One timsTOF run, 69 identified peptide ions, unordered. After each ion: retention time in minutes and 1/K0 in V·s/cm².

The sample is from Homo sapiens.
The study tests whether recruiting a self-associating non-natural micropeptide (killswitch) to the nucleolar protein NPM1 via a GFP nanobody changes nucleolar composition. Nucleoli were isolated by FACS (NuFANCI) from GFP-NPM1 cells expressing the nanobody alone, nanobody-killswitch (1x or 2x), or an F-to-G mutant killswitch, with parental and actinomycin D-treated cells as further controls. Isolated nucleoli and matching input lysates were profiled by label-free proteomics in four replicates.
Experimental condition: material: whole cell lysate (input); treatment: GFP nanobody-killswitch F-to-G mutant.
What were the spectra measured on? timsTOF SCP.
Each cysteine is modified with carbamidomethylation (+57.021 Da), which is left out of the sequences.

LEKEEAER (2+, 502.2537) RT 16.4 min; 1/K0 = 0.841
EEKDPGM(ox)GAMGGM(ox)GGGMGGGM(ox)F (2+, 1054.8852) RT 27.8 min; 1/K0 = 1.170
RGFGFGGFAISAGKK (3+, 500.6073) RT 35.3 min; 1/K0 = 0.846
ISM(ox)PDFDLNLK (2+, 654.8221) RT 48.5 min; 1/K0 = 0.927
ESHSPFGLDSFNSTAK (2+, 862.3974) RT 34.1 min; 1/K0 = 1.076
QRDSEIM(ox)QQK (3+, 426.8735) RT 10.7 min; 1/K0 = 0.723
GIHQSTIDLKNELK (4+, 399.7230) RT 25.6 min; 1/K0 = 0.754
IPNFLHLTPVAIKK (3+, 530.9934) RT 42.5 min; 1/K0 = 0.818
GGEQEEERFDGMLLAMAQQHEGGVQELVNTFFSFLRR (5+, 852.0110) RT 64.0 min; 1/K0 = 1.072
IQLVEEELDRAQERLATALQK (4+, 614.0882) RT 49.0 min; 1/K0 = 0.877
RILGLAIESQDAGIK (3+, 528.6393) RT 36.4 min; 1/K0 = 0.857
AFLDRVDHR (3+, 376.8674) RT 19.4 min; 1/K0 = 0.684
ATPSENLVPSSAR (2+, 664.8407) RT 23.0 min; 1/K0 = 0.950
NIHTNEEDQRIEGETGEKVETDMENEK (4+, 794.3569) RT 23.6 min; 1/K0 = 1.005
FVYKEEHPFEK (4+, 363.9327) RT 20.4 min; 1/K0 = 0.690
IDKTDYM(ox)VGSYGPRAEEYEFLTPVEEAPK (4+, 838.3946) RT 41.6 min; 1/K0 = 0.980
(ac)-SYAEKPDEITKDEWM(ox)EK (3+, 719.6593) RT 29.0 min; 1/K0 = 0.979
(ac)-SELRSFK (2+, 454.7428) RT 14.1 min; 1/K0 = 0.801
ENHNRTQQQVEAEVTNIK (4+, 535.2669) RT 23.1 min; 1/K0 = 0.817
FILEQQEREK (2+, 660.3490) RT 21.2 min; 1/K0 = 0.983
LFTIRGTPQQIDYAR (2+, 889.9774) RT 34.9 min; 1/K0 = 1.137
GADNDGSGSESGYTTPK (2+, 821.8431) RT 13.1 min; 1/K0 = 1.023
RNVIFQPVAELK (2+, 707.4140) RT 36.2 min; 1/K0 = 0.999
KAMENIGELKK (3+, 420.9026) RT 15.8 min; 1/K0 = 0.700
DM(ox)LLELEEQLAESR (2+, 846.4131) RT 48.4 min; 1/K0 = 1.086
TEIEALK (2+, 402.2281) RT 29.9 min; 1/K0 = 0.805
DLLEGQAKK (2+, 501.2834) RT 15.3 min; 1/K0 = 0.846
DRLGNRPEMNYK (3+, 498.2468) RT 16.0 min; 1/K0 = 0.801
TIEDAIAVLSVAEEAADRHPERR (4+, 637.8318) RT 47.7 min; 1/K0 = 0.890
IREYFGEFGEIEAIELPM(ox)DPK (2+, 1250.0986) RT 50.4 min; 1/K0 = 1.356
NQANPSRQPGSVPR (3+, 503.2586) RT 12.0 min; 1/K0 = 0.811
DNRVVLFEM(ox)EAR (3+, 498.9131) RT 31.1 min; 1/K0 = 0.778
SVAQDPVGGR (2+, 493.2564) RT 15.9 min; 1/K0 = 0.818
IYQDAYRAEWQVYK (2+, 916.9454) RT 32.1 min; 1/K0 = 1.164
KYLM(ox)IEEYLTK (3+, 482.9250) RT 37.2 min; 1/K0 = 0.741
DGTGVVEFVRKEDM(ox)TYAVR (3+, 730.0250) RT 36.8 min; 1/K0 = 0.956
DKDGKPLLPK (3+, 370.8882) RT 15.1 min; 1/K0 = 0.755
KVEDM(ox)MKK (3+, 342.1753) RT 11.7 min; 1/K0 = 0.653
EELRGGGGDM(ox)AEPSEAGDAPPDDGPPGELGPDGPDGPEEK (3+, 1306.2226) RT 28.3 min; 1/K0 = 1.136
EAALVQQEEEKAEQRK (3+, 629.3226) RT 18.6 min; 1/K0 = 0.893
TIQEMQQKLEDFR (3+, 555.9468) RT 36.0 min; 1/K0 = 0.820
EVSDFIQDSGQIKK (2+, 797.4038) RT 27.6 min; 1/K0 = 1.060
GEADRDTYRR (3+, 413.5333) RT 10.5 min; 1/K0 = 0.707
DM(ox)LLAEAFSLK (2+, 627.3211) RT 48.2 min; 1/K0 = 0.924
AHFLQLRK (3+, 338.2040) RT 18.5 min; 1/K0 = 0.644
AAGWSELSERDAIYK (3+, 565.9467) RT 32.0 min; 1/K0 = 0.825
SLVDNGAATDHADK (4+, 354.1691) RT 21.0 min; 1/K0 = 0.695
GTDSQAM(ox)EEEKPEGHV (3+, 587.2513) RT 16.2 min; 1/K0 = 0.850
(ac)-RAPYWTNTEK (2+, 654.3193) RT 15.9 min; 1/K0 = 0.959
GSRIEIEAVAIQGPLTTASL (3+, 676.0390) RT 51.9 min; 1/K0 = 0.865
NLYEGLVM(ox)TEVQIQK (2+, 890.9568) RT 42.2 min; 1/K0 = 1.125
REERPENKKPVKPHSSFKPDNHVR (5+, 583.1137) RT 11.1 min; 1/K0 = 0.931
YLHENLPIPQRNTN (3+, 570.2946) RT 28.2 min; 1/K0 = 0.782
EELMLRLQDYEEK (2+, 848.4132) RT 37.8 min; 1/K0 = 1.137
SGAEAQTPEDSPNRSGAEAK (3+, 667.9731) RT 11.5 min; 1/K0 = 0.915
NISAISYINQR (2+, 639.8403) RT 32.2 min; 1/K0 = 0.948
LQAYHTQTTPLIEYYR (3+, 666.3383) RT 35.1 min; 1/K0 = 0.932
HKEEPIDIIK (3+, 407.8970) RT 23.8 min; 1/K0 = 0.763
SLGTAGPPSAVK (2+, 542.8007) RT 19.5 min; 1/K0 = 0.866
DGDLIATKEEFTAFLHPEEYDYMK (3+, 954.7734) RT 51.5 min; 1/K0 = 1.168
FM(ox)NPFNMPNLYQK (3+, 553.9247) RT 46.2 min; 1/K0 = 0.796
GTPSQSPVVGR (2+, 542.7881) RT 14.6 min; 1/K0 = 0.855
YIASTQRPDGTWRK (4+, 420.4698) RT 16.8 min; 1/K0 = 0.772
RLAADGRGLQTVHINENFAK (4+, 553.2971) RT 28.5 min; 1/K0 = 0.873
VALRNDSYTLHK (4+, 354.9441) RT 17.7 min; 1/K0 = 0.685
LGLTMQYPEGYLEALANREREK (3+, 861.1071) RT 47.6 min; 1/K0 = 1.075
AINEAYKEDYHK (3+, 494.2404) RT 13.5 min; 1/K0 = 0.762
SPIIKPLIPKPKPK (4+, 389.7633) RT 24.4 min; 1/K0 = 0.764
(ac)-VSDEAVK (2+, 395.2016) RT 14.9 min; 1/K0 = 0.765